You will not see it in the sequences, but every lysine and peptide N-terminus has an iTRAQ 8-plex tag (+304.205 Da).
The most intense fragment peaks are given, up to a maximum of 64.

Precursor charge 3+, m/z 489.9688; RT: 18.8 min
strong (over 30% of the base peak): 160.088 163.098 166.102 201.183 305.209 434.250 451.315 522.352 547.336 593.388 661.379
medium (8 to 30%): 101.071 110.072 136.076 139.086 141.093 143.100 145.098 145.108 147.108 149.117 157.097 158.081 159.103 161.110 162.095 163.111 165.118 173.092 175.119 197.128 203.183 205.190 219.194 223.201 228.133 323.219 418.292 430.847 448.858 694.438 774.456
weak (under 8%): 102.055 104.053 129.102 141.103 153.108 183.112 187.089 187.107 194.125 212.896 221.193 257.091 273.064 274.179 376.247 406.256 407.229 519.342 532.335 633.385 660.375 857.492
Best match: ELNITAAK (prob. 99%)
Modifications: only the fixed ones | Chemical formula: C51[13C]14H114N16[15N]2O19 | Theoretical neutral mass: 1466.8918 Da | Share of listed intensity explained: 39% | Cleavages seen: 7 of 7 | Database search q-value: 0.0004 | Observed mass: 1466.885 Da | Stretches of unproven order: none
Peak annotations: y1 +K (451.315), y2 +A (522.352), y3 +A (593.388), y4 +T (694.438), b1 +E (434.250), b2 +L (547.336), b3 +N (661.379), b4 +I (774.456), b5-18 (857.492), a1 (406.256), a2 (519.342), a3 (633.385), E immonium (102.055), tag ion (305.209)

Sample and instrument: Sample species: Acanthochromis polyacanthus. Conditions of this sample: material: whole brain; time: juvenile, 5 weeks old; extract: protein, tryptic peptides, SCX fractionated; mixed channels: control and elevated CO2 (short-term, long-term, inter-generational) for sensitive and tolerant parental phenotypes. Protease for the digest: trypsin. Mass spectrometer: Q Exactive HF.